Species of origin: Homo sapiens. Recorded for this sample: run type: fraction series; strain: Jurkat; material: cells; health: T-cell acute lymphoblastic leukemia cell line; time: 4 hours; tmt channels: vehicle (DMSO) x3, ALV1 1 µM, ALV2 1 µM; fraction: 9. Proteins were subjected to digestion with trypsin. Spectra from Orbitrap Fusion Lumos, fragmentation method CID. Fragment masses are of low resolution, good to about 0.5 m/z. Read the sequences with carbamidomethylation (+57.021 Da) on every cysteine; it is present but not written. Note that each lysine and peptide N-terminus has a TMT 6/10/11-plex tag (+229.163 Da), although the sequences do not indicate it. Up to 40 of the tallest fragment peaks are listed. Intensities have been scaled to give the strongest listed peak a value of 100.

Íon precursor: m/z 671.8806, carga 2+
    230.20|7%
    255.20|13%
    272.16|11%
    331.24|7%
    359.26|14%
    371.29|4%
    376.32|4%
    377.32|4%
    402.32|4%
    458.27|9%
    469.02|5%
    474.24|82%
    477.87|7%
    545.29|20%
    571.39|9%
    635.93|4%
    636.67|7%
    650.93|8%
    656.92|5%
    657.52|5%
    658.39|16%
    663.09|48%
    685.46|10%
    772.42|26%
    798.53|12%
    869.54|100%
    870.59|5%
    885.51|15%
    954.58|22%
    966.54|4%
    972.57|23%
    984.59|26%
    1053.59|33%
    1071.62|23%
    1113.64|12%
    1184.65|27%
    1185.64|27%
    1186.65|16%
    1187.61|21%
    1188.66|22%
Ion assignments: 255.20 [y2-NH3]; 272.16 [y2]; 331.24 [a1]; 359.26 [b1]; 371.29 [y3]; 458.27 [y4]; 474.24 [b2]; 545.29 [b3]; 571.39 [y5]; 658.39 [b4]; 663.09 [prec-H2O 2+]; 685.46 [y6]; 772.42 [b5]; 798.53 [y7]; 869.54 [y8]; 870.59 [y8 iso1]; 885.51 [b6]; 954.58 [b7-H2O]; 966.54 [y9-H2O]; 972.57 [b7]; 984.59 [y9]; 1053.59 [b8-H2O]; 1071.62 [b8]
Leading candidate: EDALNLSVPR [confident]
Elemental formula: C55[13C]4H100N15[15N]O19 | Monoisotopic mass: 1341.7455 Da | Error: +0.8 ppm | Matched intensity: 74% | Backbone bonds with an ion: 8 of 9 | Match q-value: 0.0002 | Protein's organism: Homo sapiens | Measured neutral mass: 1341.747 Da | Order taken from the database: P9-R10